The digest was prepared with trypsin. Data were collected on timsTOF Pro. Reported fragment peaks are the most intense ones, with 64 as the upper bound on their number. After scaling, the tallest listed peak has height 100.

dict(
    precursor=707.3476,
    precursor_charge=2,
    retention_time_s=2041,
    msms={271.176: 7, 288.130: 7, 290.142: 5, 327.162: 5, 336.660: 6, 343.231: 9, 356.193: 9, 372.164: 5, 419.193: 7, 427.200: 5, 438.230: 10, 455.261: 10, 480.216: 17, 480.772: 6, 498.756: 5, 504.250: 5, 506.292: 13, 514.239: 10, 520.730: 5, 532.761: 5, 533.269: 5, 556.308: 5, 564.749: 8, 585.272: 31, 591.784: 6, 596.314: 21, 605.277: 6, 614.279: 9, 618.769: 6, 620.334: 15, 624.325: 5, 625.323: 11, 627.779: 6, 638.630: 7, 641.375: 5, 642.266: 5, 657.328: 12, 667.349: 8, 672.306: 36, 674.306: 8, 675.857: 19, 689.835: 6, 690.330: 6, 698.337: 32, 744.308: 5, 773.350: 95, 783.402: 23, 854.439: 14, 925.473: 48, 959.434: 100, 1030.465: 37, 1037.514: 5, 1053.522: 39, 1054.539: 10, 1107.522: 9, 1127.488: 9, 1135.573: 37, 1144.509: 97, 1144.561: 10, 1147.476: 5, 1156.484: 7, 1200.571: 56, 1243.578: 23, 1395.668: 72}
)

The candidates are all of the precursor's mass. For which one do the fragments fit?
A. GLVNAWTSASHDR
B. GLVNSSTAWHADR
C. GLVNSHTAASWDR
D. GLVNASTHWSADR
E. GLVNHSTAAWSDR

It's A: GLVNAWTSASHDR. Tally of matched b and y ions: 13 for A, 5 for B, 4 for C, 8 for D and 5 for E.

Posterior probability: 99%
Annotated peaks:
290.142 → y2
427.200 → y3
514.239 → y4
585.272 → y5
672.306 → y6
336.660 → y6²⁺
773.350 → y7
959.434 → y8
480.216 → y8²⁺
1030.465 → y9
1144.509 → y10
1243.578 → y11
455.261 → b5
1127.488 → y10-NH3
438.230 → b5-NH3
624.325 → b6-NH3
1107.522 → b11-NH3
698.337 → prec-H2O²⁺
372.164 → int NAW